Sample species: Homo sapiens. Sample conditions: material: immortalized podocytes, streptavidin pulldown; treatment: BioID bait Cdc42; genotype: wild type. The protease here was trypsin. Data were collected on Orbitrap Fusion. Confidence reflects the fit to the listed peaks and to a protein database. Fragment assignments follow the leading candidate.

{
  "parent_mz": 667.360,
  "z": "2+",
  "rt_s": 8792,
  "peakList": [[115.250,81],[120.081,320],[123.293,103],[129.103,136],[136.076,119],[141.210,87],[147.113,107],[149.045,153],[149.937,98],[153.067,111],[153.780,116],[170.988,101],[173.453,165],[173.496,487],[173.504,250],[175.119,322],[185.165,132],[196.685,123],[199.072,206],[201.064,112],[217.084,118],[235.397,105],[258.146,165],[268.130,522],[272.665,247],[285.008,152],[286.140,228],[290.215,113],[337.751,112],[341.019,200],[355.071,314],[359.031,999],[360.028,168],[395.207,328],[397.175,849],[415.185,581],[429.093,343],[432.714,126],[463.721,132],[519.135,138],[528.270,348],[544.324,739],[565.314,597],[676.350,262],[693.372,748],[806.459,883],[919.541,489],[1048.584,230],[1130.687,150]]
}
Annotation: 136.076 imm Y, 175.119 y1, 199.072 int. SE-H2O, 217.084 int. SE, 258.146 a3, 268.130 b3-H2O, 286.140 b3, 395.207 y3, 397.175 b4-H2O, 415.185 b4, 528.270 b5, 565.314 y5, 676.350 y6-NH3, 693.372 y6, 806.459 y7, 919.541 y8, 1048.584 y9
Putative peptide: (+27.99)-LGSELIQGLGYR - 90%
Formula: C59H96N16O19
Calculated monoisotopic mass: 1332.7038 Da
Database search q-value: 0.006
Protein match: Cell surface hyaluronidase CEMIP2 (CEMIP2, Q9UHN6)
Position in protein: 334-345
Neutral mass: 1332.705 Da